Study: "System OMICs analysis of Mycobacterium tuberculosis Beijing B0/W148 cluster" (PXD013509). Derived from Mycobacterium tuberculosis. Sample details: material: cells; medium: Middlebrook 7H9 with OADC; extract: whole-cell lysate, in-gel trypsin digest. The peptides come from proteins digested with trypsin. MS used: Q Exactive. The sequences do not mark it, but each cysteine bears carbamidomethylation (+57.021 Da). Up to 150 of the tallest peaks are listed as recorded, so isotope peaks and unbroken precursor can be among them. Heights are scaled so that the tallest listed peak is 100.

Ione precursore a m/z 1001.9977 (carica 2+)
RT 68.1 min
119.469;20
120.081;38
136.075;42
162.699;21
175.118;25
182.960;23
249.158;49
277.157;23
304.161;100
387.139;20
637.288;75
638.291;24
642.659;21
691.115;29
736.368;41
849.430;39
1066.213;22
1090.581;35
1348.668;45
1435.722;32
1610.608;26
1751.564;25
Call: YLSGFSGSNGALLVFADER (confidence 0.99)
PTMs: none; Formula: C90H135N23O29; Calculated monoisotopic mass: 2001.9796 Da; Matched intensity: 73%; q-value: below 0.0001; Measured neutral mass: 2001.981 Da
Matched peaks:
| m/z | ion |
|---|---|
| 304.161 | y2 |
| 637.288 | y5 |
| 249.158 | a2 |
| 1348.668 | y13 |
| 136.075 | imm(Y) |
| 736.368 | y6 |
| 849.430 | y7 |
| 120.081 | imm(F) |
| 1090.581 | y10 |
| 1435.722 | y14 |
| 175.118 | y1 |
| 638.291 | y5 isotope |
| 277.157 | b2 |